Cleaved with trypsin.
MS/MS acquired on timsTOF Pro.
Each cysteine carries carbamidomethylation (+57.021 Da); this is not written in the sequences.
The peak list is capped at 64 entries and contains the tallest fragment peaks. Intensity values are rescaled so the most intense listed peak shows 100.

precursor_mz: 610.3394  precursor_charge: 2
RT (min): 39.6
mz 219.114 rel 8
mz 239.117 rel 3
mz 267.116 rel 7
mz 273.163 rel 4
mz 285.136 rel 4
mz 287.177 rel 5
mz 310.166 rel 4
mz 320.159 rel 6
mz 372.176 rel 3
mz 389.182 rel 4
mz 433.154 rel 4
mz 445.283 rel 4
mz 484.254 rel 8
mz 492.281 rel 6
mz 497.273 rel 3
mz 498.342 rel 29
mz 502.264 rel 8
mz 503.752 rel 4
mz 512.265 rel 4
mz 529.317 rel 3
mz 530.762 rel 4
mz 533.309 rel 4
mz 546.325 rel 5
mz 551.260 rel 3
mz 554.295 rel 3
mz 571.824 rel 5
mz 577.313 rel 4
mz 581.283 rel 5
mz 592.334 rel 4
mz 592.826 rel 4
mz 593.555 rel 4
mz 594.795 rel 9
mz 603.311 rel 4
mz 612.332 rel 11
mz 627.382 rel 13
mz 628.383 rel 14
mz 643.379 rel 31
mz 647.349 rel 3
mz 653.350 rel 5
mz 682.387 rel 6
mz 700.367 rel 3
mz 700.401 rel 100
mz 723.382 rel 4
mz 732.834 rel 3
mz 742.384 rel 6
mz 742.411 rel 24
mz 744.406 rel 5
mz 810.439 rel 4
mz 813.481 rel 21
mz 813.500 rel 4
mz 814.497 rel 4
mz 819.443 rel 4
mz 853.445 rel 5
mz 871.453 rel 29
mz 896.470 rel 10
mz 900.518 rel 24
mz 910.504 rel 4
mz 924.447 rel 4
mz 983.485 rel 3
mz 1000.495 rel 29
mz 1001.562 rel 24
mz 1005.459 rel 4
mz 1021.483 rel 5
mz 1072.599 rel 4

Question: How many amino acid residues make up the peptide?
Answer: 12 residues in total.

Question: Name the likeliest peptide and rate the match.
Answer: FATSIGPTGQLK (confident, 99%)

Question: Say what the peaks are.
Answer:
- y4, 445.28
- y5, 546.33
- y6, 643.38
- y7, 700.40
- y8, 813.48
- y9, 900.52
- y10, 1001.56
- y11, 1072.60
- b2, 219.11
- b3, 320.16
- y7-H2O, 682.39
- y10-H2O++, 492.28
- b4-H2O, 389.18
- b5-H2O, 502.26
- int PTGQL, 497.27

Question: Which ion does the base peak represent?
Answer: m/z 700.401 represents y7, namely the last 7 residues (GPTGQLK), charge 1+.

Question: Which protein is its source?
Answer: glycine--tRNA ligase (XAT740_LOCUS55675, A0A816F4P6, Adineta ricciae), residues 175 to 186 (other genes whose proteins hold it: 5).